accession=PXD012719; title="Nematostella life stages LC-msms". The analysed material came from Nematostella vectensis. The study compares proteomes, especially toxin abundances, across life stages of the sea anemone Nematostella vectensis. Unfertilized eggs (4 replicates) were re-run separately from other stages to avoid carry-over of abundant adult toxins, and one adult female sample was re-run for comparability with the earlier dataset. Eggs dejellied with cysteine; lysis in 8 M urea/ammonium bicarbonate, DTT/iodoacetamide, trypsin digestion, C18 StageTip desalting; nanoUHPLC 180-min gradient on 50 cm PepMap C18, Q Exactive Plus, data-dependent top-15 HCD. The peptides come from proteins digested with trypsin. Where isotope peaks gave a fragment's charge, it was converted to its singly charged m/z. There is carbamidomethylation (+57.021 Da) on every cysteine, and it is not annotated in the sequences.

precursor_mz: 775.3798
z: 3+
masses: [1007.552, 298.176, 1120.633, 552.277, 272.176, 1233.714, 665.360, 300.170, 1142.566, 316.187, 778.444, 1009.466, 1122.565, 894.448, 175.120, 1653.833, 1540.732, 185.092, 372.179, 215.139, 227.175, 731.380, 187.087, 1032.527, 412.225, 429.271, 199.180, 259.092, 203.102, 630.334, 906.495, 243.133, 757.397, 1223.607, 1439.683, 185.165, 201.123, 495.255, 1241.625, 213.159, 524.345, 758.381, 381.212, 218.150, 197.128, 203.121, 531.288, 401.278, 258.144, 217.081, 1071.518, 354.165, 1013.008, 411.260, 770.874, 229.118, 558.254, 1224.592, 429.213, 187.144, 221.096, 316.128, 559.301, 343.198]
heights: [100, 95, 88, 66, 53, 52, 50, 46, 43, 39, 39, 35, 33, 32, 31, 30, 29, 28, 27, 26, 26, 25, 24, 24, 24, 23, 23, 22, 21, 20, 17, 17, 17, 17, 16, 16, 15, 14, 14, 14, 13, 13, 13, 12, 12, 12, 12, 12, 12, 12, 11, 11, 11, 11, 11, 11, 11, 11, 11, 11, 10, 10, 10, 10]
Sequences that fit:
- LWEELLTDTTLDYTAFHQK (90%)
PTMs: none
Monoisotopic mass: 2323.1372 Da
Backbone bonds with an ion: 14 of 18
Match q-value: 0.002
Organism: Nematostella vectensis
Observed mass: 2323.118 Da
Order taken from the database: L1-W2, D8-T9, H17-K19
Marked peaks: 258.144 y_2-NH3, 272.176 a_2, 298.176 int(TTL-H2O), 300.170 b_2, 316.187 int(TTL), 354.165 int(EEL-H2O), 372.179 int(EEL), 412.225 y_3, 429.213 b_3, 558.254 b_4, 559.301 y_4, 630.334 y_5, 731.380 y_6, 770.874 y_13 2+, 894.448 y_7, 1009.466 y_8, 1013.008 y_17 2+, 1122.565 y_9, 1223.607 y_10, 1439.683 y_12, 1540.732 y_13, 1653.833 y_14